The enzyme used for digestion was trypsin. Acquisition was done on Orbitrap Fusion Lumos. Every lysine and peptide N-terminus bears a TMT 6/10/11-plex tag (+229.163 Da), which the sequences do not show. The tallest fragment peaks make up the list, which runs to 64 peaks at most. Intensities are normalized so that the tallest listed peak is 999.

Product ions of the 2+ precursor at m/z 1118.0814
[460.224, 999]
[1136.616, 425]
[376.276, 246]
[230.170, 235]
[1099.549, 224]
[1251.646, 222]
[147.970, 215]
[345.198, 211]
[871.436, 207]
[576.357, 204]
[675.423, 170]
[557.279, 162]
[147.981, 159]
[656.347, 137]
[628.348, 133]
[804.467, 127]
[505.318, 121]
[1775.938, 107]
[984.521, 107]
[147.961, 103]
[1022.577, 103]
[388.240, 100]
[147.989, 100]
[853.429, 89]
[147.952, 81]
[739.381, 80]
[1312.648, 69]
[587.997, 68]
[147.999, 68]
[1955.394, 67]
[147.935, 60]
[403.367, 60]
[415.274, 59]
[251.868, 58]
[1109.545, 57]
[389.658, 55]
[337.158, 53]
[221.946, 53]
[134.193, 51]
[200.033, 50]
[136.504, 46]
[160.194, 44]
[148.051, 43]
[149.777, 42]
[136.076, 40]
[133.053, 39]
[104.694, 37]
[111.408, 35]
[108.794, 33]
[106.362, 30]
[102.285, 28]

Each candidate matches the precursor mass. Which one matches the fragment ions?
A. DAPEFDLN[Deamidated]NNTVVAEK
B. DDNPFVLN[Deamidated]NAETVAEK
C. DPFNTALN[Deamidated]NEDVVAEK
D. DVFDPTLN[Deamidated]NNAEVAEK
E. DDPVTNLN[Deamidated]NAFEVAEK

Option: E; peptide: DDPVTNLN[Deamidated]NAFEVAEK. Matched fragment ions of the b and y series: 5 for A, 7 for B, 5 for C, 6 for D and 16 for E.

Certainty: confident, 99%
What each peak is: 376.276 is y1, 505.318 is y2, 576.357 is y3, 675.423 is y4, 804.467 is y5, 1022.577 is y7, 1136.616 is y8, 1251.646 is y9, 1775.938 is y14, 345.198 is b1, 460.224 is b2, 557.279 is b3, 656.347 is b4, 871.436 is b6, 984.521 is b7, 1099.549 is b8, 739.381 is b5-H2O, 853.429 is b6-H2O, 628.348 is a4, 230.170 is cleaved tag